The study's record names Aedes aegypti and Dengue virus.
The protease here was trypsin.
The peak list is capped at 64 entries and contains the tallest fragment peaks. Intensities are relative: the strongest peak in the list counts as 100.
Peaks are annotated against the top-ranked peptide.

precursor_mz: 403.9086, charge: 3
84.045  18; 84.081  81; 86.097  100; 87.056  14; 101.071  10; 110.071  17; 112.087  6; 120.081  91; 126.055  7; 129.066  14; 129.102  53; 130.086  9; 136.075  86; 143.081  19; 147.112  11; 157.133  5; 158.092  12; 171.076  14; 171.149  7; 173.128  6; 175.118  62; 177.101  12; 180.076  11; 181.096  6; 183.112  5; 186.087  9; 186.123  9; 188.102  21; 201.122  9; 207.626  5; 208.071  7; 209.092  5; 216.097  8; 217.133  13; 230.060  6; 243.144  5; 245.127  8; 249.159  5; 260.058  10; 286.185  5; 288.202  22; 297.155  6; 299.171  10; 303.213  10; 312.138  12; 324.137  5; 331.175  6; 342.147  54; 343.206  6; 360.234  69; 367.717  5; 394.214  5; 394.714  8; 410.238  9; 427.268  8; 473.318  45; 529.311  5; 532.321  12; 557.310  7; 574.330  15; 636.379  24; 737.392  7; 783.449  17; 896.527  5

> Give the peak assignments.
K-NH3 immonium (84.08), L/I immonium (86.10), N immonium (87.06), R-NH3 immonium (112.09), F immonium (120.08), Y immonium (136.08), y_1-NH3 (158.09), y_1 (175.12), internal NA (186.09), internal GK (186.12), b_2 (243.14), a_3 (286.19), b_3-NH3 (297.16), internal NAL (299.17), y_2 (303.21), y_3-NH3 (343.21), y_3 (360.23), b_4-NH3 (410.24), b_4 (427.27), y_4 (473.32), b_5-NH3 (557.31), b_5 (574.33), y_5 (636.38), b_6 (737.39), y_6 (783.45), y_7 (896.53)

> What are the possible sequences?
KNALFYIGKR
Confidence in the match: 99%

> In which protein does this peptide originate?
Large ribosomal subunit protein eL33 (5566843, Q17N60, Aedes aegypti), residues 98 to 107.